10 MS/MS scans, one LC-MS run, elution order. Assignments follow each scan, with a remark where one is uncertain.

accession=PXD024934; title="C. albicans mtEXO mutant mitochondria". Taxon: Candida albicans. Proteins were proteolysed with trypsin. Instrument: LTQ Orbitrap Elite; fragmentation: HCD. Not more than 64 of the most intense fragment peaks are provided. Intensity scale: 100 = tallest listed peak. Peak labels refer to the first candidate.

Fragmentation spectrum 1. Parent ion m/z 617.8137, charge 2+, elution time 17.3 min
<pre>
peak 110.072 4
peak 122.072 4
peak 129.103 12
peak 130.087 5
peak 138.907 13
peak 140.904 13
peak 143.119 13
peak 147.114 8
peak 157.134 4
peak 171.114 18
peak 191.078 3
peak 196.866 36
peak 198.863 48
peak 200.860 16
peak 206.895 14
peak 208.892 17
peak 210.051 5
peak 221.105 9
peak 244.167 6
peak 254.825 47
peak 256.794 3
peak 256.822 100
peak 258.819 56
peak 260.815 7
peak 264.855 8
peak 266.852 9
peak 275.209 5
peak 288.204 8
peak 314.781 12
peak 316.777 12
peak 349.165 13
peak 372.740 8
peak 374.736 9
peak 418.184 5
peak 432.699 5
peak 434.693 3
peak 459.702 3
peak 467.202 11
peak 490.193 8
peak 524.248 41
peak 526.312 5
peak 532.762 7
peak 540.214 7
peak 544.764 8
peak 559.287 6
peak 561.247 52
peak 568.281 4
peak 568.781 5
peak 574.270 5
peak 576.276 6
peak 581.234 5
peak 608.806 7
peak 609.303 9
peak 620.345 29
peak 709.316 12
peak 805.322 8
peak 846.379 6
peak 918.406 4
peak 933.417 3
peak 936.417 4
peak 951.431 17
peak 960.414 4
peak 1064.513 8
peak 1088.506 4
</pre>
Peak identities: [(147.11, "y1"), (275.21, "y2"), (526.31, "y4"), (951.43, "y9"), (1064.51, "y10"), (532.76, "y10^2"), (568.28, "y11^2"), (171.11, "b2"), (709.32, "b8"), (846.38, "b9"), (960.41, "b10"), (1088.51, "b11"), (544.76, "b11^2"), (129.10, "y1-H2O"), (130.09, "y1-NH3"), (933.42, "y9-H2O"), (524.25, "y10-NH3^2"), (143.12, "a2"), (608.81, "parent-H2O^2"), (609.30, "parent-NH3^2"), (110.07, "immonium H"), (568.78, "y11^2 isotope")]
Top candidate: VAIGGSSDHNKK with a sodium ion in place of a proton (+21.982 Da) (unlocalised) (good, 90%)
Protein's organism: Candida albicans; Observed mass: 1233.613 Da

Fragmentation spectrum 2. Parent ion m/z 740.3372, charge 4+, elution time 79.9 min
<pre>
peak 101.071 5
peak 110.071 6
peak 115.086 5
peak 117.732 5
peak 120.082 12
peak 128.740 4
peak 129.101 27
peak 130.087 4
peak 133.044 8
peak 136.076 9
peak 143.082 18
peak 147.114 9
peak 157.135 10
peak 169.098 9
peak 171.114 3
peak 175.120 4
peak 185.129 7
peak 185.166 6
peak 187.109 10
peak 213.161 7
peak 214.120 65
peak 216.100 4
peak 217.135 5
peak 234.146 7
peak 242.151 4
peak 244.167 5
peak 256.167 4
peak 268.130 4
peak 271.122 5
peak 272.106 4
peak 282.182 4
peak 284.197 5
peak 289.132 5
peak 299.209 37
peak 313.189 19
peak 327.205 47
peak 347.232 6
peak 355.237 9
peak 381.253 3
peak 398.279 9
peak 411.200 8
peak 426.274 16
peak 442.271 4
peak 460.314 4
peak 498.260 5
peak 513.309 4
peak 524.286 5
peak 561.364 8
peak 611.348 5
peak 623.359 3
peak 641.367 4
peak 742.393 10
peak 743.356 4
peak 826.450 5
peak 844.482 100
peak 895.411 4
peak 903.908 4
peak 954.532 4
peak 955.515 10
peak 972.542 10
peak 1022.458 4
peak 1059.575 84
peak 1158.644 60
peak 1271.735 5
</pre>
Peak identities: [(147.11, "y1"), (895.41, "y8"), (289.13, "b2"), (129.10, "y1-H2O"), (130.09, "y1-NH3"), (271.12, "b2-H2O"), (272.11, "b2-NH3"), (1022.46, "b16-H2O^2"), (133.04, "a1"), (110.07, "immonium H"), (120.08, "immonium F")]
Top candidate: C[+57.0215]KPFNEDFLLC[+57.0215]KEEHNGGTLEC[+57.0215]MK as its M+2 isotope (speculative, 25%); C[+57.0215]KPFNEDFLLC[+57.0215]KEEHN[+0.9840]GGTLEC[+57.0215]MK as its M+1 isotope (speculative, 15%)
Observed mass: 2957.320 Da (M+2 peak)

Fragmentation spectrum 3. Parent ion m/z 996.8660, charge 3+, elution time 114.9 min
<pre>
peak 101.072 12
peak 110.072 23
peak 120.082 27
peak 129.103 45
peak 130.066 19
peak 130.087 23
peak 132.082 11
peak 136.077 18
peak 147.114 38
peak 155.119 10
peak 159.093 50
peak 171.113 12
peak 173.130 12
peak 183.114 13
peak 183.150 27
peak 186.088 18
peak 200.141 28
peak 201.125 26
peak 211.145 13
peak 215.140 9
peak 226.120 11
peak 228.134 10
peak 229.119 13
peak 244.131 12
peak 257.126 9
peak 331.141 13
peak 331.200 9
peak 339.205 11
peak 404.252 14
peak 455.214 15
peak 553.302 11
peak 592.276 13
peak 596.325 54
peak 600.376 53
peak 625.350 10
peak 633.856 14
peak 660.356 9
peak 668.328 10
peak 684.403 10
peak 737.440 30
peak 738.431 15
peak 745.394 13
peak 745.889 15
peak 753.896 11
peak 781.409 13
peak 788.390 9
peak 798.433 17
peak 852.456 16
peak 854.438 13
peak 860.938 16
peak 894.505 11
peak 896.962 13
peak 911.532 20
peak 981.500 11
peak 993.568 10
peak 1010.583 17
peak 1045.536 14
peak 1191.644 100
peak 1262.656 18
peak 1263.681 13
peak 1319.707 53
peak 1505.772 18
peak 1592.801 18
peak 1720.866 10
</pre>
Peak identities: [(147.11, "y1"), (404.25, "y4"), (600.38, "y6"), (737.44, "y7"), (852.46, "y8"), (981.50, "y9"), (1191.64, "y11"), (596.33, "y11^2"), (1262.66, "y12"), (1319.71, "y13"), (660.36, "y13^2"), (1505.77, "y14"), (1592.80, "y15"), (1720.87, "y17"), (860.94, "y17^2"), (228.13, "b2"), (798.43, "b7"), (911.53, "b8"), (1010.58, "b9"), (633.86, "b12^2"), (129.10, "y1-H2O"), (130.09, "y1-NH3"), (788.39, "y15-NH3^2"), (553.30, "b5-NH3"), (668.33, "b6-NH3"), (781.41, "b7-NH3"), (894.51, "b8-NH3"), (993.57, "b9-NH3"), (625.35, "b12-NH3^2"), (854.44, "b17-NH3^2"), (101.07, "a1"), (200.14, "a2"), (171.11, "internal VA"), (183.15, "internal PL-CO"), (186.09, "internal AN"), (201.13, "internal DI-CO"), (211.15, "internal PL"), (226.12, "internal GAP"), (229.12, "internal DI"), (244.13, "internal DK"), (257.13, "internal ANA"), (331.14, "internal SWG"), (339.21, "internal GAPL"), (455.21, "internal PLED"), (592.28, "internal PLEDH"), (110.07, "immonium H"), (159.09, "immonium W")]
Top candidate: QVDKVDILVANAGASWGAPLEDHPVSAVK as its M+2 isotope (firm, 99%)
Elemental formula: C133H212N36O42; Share of listed intensity explained: 81%; Protein's organism: Candida albicans; Observed mass: 2987.576 Da (M+2 peak)

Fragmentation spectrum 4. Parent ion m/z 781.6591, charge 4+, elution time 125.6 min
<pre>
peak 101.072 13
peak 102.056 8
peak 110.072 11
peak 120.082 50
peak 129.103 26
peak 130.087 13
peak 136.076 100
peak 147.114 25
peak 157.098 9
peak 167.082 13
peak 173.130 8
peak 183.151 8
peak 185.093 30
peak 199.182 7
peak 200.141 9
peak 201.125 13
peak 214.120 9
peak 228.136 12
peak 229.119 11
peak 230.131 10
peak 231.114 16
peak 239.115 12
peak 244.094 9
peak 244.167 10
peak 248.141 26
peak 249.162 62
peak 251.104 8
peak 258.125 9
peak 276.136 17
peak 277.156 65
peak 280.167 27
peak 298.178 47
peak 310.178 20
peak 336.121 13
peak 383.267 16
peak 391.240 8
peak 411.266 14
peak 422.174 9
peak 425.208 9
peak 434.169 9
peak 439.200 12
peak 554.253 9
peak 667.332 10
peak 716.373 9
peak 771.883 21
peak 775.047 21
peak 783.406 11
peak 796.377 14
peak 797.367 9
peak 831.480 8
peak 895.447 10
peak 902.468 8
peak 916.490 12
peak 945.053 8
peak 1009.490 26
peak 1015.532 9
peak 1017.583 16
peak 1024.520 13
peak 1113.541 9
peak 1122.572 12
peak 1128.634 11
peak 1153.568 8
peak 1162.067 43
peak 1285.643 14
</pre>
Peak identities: [(147.11, "y1"), (1113.54, "y19^2"), (1162.07, "y20^2"), (775.05, "y20^3"), (277.16, "b2"), (129.10, "y1-H2O"), (130.09, "y1-NH3"), (249.16, "a2"), (280.17, "internal IPS-H2O"), (298.18, "internal IPS"), (411.27, "internal LIPS"), (101.07, "immonium Q"), (102.06, "immonium E"), (120.08, "immonium F"), (136.08, "immonium Y")]
Top candidate: YLIPSIIPPSQSSIDKDKETINEEFMK as its M+1 isotope (tentative, 60%)
Observed mass: 3122.607 Da (M+1 peak)

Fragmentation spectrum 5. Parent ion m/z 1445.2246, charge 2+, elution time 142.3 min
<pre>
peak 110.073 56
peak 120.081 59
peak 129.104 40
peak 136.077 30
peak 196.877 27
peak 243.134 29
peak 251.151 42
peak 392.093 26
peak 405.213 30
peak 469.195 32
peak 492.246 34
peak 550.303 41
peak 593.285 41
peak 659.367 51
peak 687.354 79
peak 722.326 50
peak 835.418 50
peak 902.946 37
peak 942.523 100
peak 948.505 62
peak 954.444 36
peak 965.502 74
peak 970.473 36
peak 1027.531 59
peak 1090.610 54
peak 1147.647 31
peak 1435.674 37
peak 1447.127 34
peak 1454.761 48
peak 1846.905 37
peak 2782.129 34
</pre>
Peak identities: [(405.21, "y4"), (492.25, "y5"), (593.29, "y6"), (722.33, "y7"), (835.42, "y8"), (948.51, "y9"), (1454.76, "y13"), (251.15, "b2"), (550.30, "b5"), (687.35, "b6"), (129.10, "y1-H2O"), (659.37, "a6"), (243.13, "internal LE"), (110.07, "immonium H"), (120.08, "immonium F"), (136.08, "immonium Y")]
Top candidate: HLGLEHPIESGDFPFYVLIETSGSNK as its M+3 isotope (good, 90%)
Elemental formula: C132H196N32O41; Share of listed intensity explained: 53%; Protein's organism: Candida albicans; Observed mass: 2888.435 Da (M+3 peak)

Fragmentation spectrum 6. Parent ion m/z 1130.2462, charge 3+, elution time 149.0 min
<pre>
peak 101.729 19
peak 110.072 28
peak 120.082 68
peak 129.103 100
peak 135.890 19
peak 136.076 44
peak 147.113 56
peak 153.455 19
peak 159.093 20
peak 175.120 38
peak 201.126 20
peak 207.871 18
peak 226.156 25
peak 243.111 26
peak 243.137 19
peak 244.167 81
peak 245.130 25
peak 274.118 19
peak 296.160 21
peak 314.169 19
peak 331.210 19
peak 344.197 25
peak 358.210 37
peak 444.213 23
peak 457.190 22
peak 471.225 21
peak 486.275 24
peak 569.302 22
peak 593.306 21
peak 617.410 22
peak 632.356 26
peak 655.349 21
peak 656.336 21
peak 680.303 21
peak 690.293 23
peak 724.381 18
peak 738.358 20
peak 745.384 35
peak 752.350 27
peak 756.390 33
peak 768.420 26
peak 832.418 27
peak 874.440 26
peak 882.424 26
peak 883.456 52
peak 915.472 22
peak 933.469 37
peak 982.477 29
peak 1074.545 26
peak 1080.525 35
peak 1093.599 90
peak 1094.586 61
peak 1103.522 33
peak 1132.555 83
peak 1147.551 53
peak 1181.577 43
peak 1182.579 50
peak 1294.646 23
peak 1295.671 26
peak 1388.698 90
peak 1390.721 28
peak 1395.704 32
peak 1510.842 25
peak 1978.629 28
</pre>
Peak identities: [(147.11, "y1"), (244.17, "y2"), (358.21, "y3"), (486.28, "y5"), (745.38, "y8"), (832.42, "y9"), (933.47, "y10"), (1080.53, "y11"), (1181.58, "y12"), (1294.65, "y13"), (1395.70, "y14"), (1147.55, "y22^2"), (655.35, "b6"), (768.42, "b7"), (883.46, "b8"), (1093.60, "b10"), (129.10, "y1-H2O"), (226.16, "y2-H2O"), (569.30, "y6-H2O"), (243.11, "internal GAN"), (296.16, "internal PPT"), (471.23, "internal NQLD"), (120.08, "immonium F"), (1182.58, "y12 isotope")]
Top candidate: LGEINQLDPIPPTPETEFTITFTSGTTGANPK as its M+2 isotope (good, 90%)
Elemental formula: C151H236N36O52; Share of listed intensity explained: 47%; Protein's organism: Candida albicans; Observed mass: 3387.717 Da (M+2 peak)

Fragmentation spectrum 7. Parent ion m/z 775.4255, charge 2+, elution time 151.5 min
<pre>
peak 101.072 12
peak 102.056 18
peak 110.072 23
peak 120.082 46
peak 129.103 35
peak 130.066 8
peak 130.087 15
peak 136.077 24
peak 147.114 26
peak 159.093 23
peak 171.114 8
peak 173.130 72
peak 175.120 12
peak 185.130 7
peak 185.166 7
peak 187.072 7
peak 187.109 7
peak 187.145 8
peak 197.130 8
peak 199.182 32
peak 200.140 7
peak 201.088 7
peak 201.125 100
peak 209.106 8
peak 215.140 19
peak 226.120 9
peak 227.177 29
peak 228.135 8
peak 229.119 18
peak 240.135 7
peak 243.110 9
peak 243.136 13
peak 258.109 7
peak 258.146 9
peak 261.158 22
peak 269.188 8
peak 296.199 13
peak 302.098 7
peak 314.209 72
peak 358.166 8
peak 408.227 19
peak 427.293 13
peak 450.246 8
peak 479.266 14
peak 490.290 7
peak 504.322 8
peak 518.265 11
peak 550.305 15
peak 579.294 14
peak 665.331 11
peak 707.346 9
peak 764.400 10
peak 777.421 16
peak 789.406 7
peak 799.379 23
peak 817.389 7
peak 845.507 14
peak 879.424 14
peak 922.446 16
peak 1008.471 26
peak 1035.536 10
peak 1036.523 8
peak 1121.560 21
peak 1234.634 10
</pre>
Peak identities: [(147.11, "y1"), (261.16, "y2"), (408.23, "y3"), (479.27, "y4"), (550.31, "y5"), (665.33, "y6"), (764.40, "y7"), (879.42, "y8"), (1008.47, "y9"), (1121.56, "y10"), (1234.63, "y11"), (201.13, "b2"), (314.21, "b3"), (427.29, "b4"), (129.10, "y1-H2O"), (130.09, "y1-NH3"), (296.20, "b3-H2O"), (173.13, "a2"), (187.07, "internal DA"), (199.18, "internal IL-CO"), (215.14, "internal LE-CO"), (227.18, "internal IL"), (243.14, "internal LE"), (258.11, "internal DAA"), (358.17, "internal LED"), (102.06, "immonium E"), (120.08, "immonium F")]
Top candidate: SILLLEDVDAAFNK as its M+2 isotope (firm, 99%)
Elemental formula: C70H114N16O23; Share of listed intensity explained: 63%; Protein's organism: Candida albicans; Observed mass: 1548.836 Da (M+2 peak)

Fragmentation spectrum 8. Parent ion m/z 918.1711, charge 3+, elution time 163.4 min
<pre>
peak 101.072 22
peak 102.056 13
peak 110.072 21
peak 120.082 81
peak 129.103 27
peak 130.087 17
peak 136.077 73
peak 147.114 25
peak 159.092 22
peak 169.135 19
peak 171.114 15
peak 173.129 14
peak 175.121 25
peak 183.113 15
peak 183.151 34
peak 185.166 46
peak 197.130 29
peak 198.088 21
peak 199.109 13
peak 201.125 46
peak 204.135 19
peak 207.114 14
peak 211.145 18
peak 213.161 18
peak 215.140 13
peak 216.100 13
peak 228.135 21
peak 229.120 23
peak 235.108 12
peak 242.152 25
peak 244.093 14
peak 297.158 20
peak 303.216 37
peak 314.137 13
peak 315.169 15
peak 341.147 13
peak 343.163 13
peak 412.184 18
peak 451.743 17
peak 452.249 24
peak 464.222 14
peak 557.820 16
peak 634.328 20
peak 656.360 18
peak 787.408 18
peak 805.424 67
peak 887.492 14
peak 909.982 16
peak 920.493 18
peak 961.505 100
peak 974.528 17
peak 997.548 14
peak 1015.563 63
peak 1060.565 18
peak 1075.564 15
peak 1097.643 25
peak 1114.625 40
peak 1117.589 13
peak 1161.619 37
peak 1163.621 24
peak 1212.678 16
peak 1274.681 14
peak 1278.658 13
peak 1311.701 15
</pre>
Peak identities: [(147.11, "y1"), (961.51, "y8"), (1060.57, "y9"), (1161.62, "y10"), (805.42, "b7"), (451.74, "b8^2"), (1015.56, "b9"), (1114.63, "b10"), (557.82, "b10^2"), (129.10, "y1-H2O"), (130.09, "y1-NH3"), (787.41, "b7-H2O"), (997.55, "b9-H2O"), (1311.70, "b12-H2O"), (656.36, "b12-H2O^2"), (297.16, "internal VQS-H2O"), (314.14, "internal PTD"), (315.17, "internal VQS"), (101.07, "immonium Q"), (102.06, "immonium E"), (110.07, "immonium H"), (120.08, "immonium F"), (159.09, "immonium W"), (452.25, "b8^2 isotope")]
Top candidate: HPILSQEPIVQSFLTVPTDLTTWK as its M+2 isotope (good, 90%)
Elemental formula: C128H200N30O37; Share of listed intensity explained: 46%; Protein's organism: Candida albicans; Observed mass: 2751.491 Da (M+2 peak)

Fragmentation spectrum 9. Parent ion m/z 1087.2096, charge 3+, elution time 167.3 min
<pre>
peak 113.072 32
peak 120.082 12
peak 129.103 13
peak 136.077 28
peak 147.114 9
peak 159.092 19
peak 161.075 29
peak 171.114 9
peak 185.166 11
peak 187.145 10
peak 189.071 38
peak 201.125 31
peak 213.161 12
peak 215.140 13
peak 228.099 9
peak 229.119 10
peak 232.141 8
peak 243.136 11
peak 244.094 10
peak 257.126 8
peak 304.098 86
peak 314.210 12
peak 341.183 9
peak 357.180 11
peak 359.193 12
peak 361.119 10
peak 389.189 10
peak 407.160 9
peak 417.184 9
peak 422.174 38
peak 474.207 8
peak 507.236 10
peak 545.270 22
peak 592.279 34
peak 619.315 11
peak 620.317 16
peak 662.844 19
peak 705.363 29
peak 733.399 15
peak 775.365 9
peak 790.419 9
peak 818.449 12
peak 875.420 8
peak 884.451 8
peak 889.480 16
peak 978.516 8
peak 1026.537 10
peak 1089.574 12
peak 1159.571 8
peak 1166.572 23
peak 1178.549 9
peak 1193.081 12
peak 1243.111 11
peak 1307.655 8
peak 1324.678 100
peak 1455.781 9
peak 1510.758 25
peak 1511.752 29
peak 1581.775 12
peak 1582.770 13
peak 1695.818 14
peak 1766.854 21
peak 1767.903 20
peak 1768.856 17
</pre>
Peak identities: [(147.11, "y1"), (422.17, "y3"), (592.28, "y5"), (705.36, "y6"), (818.45, "y7"), (889.48, "y8"), (1026.54, "y9"), (1324.68, "y12"), (662.84, "y12^2"), (1510.76, "y13"), (1581.78, "y14"), (1695.82, "y15"), (1766.85, "y16"), (1193.08, "y21^2"), (189.07, "b2"), (304.10, "b3"), (417.18, "b4"), (474.21, "b5"), (775.37, "b8"), (129.10, "y1-H2O"), (1307.66, "y12-NH3"), (875.42, "y16-NH3^2"), (161.08, "a2"), (389.19, "a4"), (171.11, "internal IG"), (185.17, "internal LV-CO"), (187.15, "internal TL-CO"), (201.13, "internal DI-CO"), (213.16, "internal LV"), (215.14, "internal TL"), (229.12, "internal DI"), (243.14, "internal LE"), (244.09, "internal EN"), (257.13, "internal ANA"), (314.21, "internal TLV"), (357.18, "internal LEN"), (359.19, "internal IGST"), (407.16, "internal ENY"), (507.24, "internal PSNHA"), (620.32, "internal PSNHAL"), (136.08, "immonium Y"), (159.09, "immonium W"), (1511.75, "y13 isotope"), (1582.77, "y14 isotope")]
Top candidate: GMDIGSTLVLENYVANAWPSNHALLGIC[+57.0215]DK as its M+1 isotope (good, 95%)
Elemental formula: C143H224N38O45S2; Share of listed intensity explained: 77%; Protein's organism: Candida albicans; Observed mass: 3258.607 Da (M+1 peak)

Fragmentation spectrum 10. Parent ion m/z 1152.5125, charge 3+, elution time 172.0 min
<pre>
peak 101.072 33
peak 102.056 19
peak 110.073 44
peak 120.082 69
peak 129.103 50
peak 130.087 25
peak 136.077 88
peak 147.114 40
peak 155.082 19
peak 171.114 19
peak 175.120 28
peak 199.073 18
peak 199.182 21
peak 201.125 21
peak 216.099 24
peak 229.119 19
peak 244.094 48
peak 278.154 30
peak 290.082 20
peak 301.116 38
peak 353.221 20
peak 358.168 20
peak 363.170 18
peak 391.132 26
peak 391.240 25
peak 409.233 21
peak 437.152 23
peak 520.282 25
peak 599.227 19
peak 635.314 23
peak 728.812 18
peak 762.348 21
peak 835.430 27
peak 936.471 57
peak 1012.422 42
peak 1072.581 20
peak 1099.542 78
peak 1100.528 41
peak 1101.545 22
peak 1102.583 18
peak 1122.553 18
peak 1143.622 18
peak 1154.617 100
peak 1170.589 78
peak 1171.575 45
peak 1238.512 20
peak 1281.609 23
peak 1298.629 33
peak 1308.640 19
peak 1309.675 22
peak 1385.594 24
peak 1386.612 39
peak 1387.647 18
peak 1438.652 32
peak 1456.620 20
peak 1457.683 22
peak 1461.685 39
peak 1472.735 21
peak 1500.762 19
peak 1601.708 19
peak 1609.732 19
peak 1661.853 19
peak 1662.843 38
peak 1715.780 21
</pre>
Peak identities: [(147.11, "y1"), (278.15, "y2"), (391.24, "y3"), (520.28, "y4"), (635.31, "y5"), (835.43, "y7"), (936.47, "y8"), (1099.54, "y9"), (1170.59, "y10"), (1298.63, "y11"), (1461.69, "y12"), (244.09, "b2"), (301.12, "b3"), (1012.42, "b9"), (1238.51, "b11"), (1385.59, "b12"), (1456.62, "b13"), (728.81, "b13^2"), (129.10, "y1-H2O"), (130.09, "y1-NH3"), (1281.61, "y11-NH3"), (216.10, "a2"), (171.11, "internal GI"), (201.13, "internal SL"), (229.12, "internal ID"), (290.08, "internal C[+57.0215]E"), (363.17, "internal YQA"), (391.13, "internal TC[+57.0215]E"), (437.15, "internal C[+57.0215]EF"), (101.07, "immonium Q"), (102.06, "immonium E"), (110.07, "immonium H"), (120.08, "immonium F"), (136.08, "immonium Y")]
Top candidate: NEGIDMTHNPEFATC[+57.0215]EFYQAYTSLDELMK as its M+1 isotope (firm, 99%)
Elemental formula: C150H220N36O52S3; Share of listed intensity explained: 60%; Protein's organism: Candida albicans; Observed mass: 3454.516 Da (M+1 peak)